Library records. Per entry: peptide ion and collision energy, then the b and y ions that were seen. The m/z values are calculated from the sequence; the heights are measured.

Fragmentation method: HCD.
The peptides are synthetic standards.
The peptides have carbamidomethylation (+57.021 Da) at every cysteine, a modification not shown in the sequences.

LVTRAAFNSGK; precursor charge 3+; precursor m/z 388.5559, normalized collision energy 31
147.113  26 [y1]
204.134  24 [y2]
213.160  6 [b2]
291.166  17 [y3]
405.209  6 [y4]
425.730  2 [y8²⁺]
476.254  100 [y9²⁺]
525.788  83 [y10²⁺]
552.278  5 [y5]
612.383  3 [b6]
623.315  3 [y6]
694.352  4 [y7]
759.451  2 [b7]

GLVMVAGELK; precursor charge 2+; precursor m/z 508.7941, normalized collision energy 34
147.113  14 [y1]
171.113  56 [b2]
260.197  34 [y2]
270.181  47 [b3]
374.207  1 [y7²⁺]
389.239  4 [y3]
401.222  6 [b4]
446.261  29 [y4]
517.298  69 [y5]
616.366  79 [y6]
747.407  100 [y7]
846.475  34 [y8]

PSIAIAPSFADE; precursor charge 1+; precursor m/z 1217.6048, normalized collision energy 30
185.092  21 [b2]
263.087  9 [y2]
298.176  27 [b3]
369.213  84 [b4]
481.193  14 [y4]
482.297  34 [b5]
553.334  19 [b6]
665.278  100 [y6]
736.315  34 [y7]

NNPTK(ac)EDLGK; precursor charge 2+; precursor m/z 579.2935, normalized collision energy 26
147.113  3 [y1]
204.134  9 [y2]
229.093  39 [b2]
317.218  9 [y3]
326.146  2 [b3]
416.724  1 [y7²⁺]
427.194  1 [b4]
432.245  5 [y4]
465.251  100 [y8²⁺]
522.272  10 [y9²⁺]
561.288  14 [y5]
731.393  10 [y6]
832.441  11 [y7]
929.494  93 [y8]

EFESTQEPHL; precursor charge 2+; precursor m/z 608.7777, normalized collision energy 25
132.102  2 [y1]
269.161  12 [y2]
277.118  33 [b2]
366.214  61 [y3]
406.161  9 [b3]
470.722  8 [y8²⁺]
495.256  34 [y4]
544.256  8 [y9²⁺]
623.315  40 [y5]
724.362  45 [y6]
811.394  100 [y7]
940.437  62 [y8]

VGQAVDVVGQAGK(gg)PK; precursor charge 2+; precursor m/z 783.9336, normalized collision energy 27
157.097  1 [b2]
244.166  40 [y2]
285.156  31 [b3]
356.193  43 [b4]
455.261  20 [b5]
486.303  7 [y3]
543.325  17 [y4]
570.288  22 [b6]
614.362  18 [y5]
641.859  5 [y12²⁺]
669.357  27 [b7]
705.889  5 [y13²⁺]
734.399  8 [y14²⁺]
742.421  10 [y6]
768.425  15 [b8]
799.442  94 [y7]
825.446  4 [b9]
898.510  76 [y8]
953.505  4 [b10]
997.579  30 [y9]
1024.542  5 [b11]
1081.564  3 [b12]
1112.606  100 [y10]
1211.674  38 [y11]
1282.711  23 [y12]
1323.702  20 [b13]

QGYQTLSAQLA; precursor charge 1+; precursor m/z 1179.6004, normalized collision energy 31
186.087  17 [b2]
349.151  100 [b3]
477.209  48 [b4]
578.257  26 [b5]
849.410  28 [b8]
977.469  26 [b9]

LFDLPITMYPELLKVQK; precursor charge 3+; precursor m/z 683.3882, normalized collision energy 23
261.160  21 [b2]
376.187  32 [b3]
477.803  3 [y8²⁺]
489.271  11 [b4]
502.335  1 [y4]
559.334  1 [y9²⁺]
624.855  2 [y10²⁺]
675.378  5 [y11²⁺]
731.921  2 [y12²⁺]
780.447  100 [y13²⁺]
836.989  13 [y14²⁺]
894.502  78 [y15²⁺]
954.598  6 [y8]
968.037  12 [y16²⁺]
1117.662  2 [y9]

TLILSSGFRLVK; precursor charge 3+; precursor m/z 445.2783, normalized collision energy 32
147.113  14 [y1]
215.139  44 [b2]
246.181  3 [y2]
328.223  3 [b3]
359.265  1 [y3]
360.232  2 [y6²⁺]
403.748  10 [y7²⁺]
447.264  33 [y8²⁺]
503.806  37 [y9²⁺]
515.366  2 [y4]
560.348  19 [y10²⁺]
616.890  2 [y11²⁺]
662.435  4 [y5]
719.456  17 [y6]
806.488  31 [y7]
893.520  100 [y8]
1006.604  19 [y9]

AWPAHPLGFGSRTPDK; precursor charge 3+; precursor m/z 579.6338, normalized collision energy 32
147.113  10 [y1]
258.124  27 [b2]
359.193  2 [y3]
482.746  1 [y9²⁺]
539.288  4 [y10²⁺]
561.280  2 [b11²⁺]
587.814  49 [y11²⁺]
616.341  2 [y5]
656.344  22 [y12²⁺]
691.862  7 [y13²⁺]
703.373  2 [y6]
740.389  100 [y14²⁺]
760.395  10 [y7]
907.463  2 [y8]
964.485  15 [y9]
1077.569  6 [y10]
1174.621  61 [y11]
1382.718  1 [y13]